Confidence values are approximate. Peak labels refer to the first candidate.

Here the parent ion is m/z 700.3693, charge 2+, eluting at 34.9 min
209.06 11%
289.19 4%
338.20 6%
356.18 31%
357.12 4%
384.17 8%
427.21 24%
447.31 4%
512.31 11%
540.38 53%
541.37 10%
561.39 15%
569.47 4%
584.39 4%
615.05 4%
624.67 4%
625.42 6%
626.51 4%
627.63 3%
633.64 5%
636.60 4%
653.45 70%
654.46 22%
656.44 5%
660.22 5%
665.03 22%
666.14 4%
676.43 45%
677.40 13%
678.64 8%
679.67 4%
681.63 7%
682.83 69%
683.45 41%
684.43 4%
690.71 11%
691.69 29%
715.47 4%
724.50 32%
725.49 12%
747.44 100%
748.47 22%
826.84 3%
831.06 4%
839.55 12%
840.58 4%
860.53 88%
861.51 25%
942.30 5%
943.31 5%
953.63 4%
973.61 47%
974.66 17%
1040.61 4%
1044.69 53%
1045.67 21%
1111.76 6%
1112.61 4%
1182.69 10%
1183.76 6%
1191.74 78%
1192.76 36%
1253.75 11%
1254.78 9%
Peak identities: {"289.19": "y3", "447.31": "y5", "561.39": "y6", "676.43": "y7", "747.44": "y8", "860.53": "y9", "973.61": "y10", "1044.69": "y11", "1191.74": "y12", "665.03": "y13(2+)", "209.06": "b2", "356.18": "b3", "427.21": "b4", "540.38": "b5", "653.45": "b6", "724.50": "b7", "839.55": "b8", "953.63": "b9", "1040.61": "b10", "1111.76": "b11", "1182.69": "b12", "1253.75": "b13", "338.20": "b3-H2O", "625.42": "a6", "691.69": "prec-H2O(2+)", "357.12": "b3 iso1", "541.37": "b5 iso1", "654.46": "b6 iso1", "677.40": "y7 iso1", "725.49": "b7 iso1", "748.47": "y8 iso1", "840.58": "b8 iso1", "861.51": "y9 iso1", "974.66": "y10 iso1", "1045.67": "y11 iso1", "1112.61": "b11 iso1", "1183.76": "b12 iso1", "1192.76": "y12 iso1", "1254.78": "b13 iso1"}
Proposed peptide: AHFALLADNSAAAK
Reliability: confident
Mods: none
Cleavages seen: 13 of 13
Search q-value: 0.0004
Observed mass: 1398.724 Da
Order not shown by the fragments: none

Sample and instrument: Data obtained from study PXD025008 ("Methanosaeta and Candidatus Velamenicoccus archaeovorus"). Experimental condition: run type: fraction series; organism: Methanosaeta and Candidatus Velamenicoccus archaeovorus (enrichment culture); material: cells; medium: methanogenic medium with limonene as carbon source; fraction: gel slice 10. Proteolysis: trypsin. Spectra were recorded on LTQ Orbitrap Velos using CID fragmentation. Expect fragment mass errors of up to 0.5 m/z.